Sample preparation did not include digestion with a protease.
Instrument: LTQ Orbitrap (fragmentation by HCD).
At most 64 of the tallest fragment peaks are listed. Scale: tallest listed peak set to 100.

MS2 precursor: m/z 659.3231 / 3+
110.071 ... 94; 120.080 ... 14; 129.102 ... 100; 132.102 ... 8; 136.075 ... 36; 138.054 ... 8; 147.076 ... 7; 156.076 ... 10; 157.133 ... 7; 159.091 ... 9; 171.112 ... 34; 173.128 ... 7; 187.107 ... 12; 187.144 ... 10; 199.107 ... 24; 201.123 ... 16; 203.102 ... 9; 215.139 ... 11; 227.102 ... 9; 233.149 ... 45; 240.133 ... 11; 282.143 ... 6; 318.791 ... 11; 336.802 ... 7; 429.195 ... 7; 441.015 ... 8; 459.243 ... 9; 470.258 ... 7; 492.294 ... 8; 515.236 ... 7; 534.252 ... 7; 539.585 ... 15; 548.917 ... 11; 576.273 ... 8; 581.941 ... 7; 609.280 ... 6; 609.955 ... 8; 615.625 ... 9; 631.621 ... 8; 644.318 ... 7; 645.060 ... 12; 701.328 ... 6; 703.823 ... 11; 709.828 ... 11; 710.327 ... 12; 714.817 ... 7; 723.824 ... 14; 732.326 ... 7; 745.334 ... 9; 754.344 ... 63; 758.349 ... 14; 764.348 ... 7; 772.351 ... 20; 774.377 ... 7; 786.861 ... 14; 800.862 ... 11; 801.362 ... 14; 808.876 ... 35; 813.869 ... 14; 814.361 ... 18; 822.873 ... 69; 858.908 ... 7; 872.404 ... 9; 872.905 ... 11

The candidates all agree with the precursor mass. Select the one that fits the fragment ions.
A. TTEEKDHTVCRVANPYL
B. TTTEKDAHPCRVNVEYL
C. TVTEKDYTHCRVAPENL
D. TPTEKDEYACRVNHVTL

TPTEKDEYACRVNHVTL (D). Match counts for b and y ions: 2 for A, 2 for B, 2 for C and 10 for D.

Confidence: 99%
Peak identities:
y1 132.102
y2 233.149
y12 2+ 710.327
y13 2+ 774.377
b2 199.107
b4 429.195
b7 801.362
b13 2+ 754.344
b14 2+ 822.873
b15 2+ 872.404
y2-H2O 215.139
y11-NH3 2+ 644.318
y12-H2O 2+ 701.328
b3-H2O 282.143
b13-H2O 2+ 745.334
b14-H2O 2+ 813.869
b14-NH3 2+ 814.361
a2 171.112
int VT-CO 173.128
int VT 201.123
immonium H 110.071
immonium Y 136.075
b15 2+ isotope 872.905